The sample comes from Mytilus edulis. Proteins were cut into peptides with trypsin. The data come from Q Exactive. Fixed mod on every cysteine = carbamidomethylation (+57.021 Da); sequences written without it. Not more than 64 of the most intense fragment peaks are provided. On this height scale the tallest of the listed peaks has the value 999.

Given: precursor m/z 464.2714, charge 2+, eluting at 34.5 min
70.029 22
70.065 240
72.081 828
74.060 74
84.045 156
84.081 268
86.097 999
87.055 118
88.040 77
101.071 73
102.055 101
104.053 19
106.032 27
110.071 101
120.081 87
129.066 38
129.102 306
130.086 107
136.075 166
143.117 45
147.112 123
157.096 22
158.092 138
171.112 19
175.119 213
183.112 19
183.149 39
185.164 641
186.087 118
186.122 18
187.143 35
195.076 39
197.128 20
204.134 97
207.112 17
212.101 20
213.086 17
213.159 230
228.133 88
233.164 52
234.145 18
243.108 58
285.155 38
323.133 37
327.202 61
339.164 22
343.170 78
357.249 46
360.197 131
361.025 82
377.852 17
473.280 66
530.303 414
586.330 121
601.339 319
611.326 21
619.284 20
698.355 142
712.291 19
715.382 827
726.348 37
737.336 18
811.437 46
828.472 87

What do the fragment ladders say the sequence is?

The 2+ precursor at m/z 464.2714 corresponds to a neutral mass of 926.528 Da.

The y ions, taken from the C-terminus, build up from water plus a proton (19.018):
y1 175.119: +156.101 = R
y3 360.197: +185.078 = maybe A + N, or G + Q; order not shown
y4 473.280: +113.083 = L/I
y5 530.303: +57.023 = G
y6 601.339: +71.036 = A
y7 715.382: +114.043 = N
y8 828.472: +113.090 = L/I
Last y -> MH+ (whole peptide): 99.06 = V

The b ions, taken from the N-terminus, build up from a proton (1.007):
b2 213.159: +212.152 = maybe L/I + V; order not shown
b3 327.202: +114.043 = N

So far the sequence reads VLNAGL[gap 185.078]R, with masses in place of the unread parts. Read L as L or I.

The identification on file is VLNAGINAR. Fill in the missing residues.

185.078 Da is NA, whose residues add up to 185.080.
The whole peptide comes to 926.530 Da, against 926.528 measured.

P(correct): 0.99
Peaks accounted for: Imm-L/I at 86.10 | Imm-V at 72.08 | y7 at 715.38 | a2 at 185.16 | y5 at 530.30 | y6 at 601.34 | b2 at 213.16 | y1 at 175.12 | y7-NH3 at 698.36 | y1-NH3 at 158.09 | y3 at 360.20 | Imm-N at 87.06 | int(NA) at 186.09 | int(LN) at 228.13 | y8 at 828.47 | y3-NH3 at 343.17 | int(AG-CO) at 101.07 | y4 at 473.28 | b3 at 327.20 | int(NAG) at 243.11 | y8-NH3 at 811.44 | int(GI-CO) at 143.12 | int(GIN) at 285.16 | int(AG) at 129.07 | int(GI) at 171.11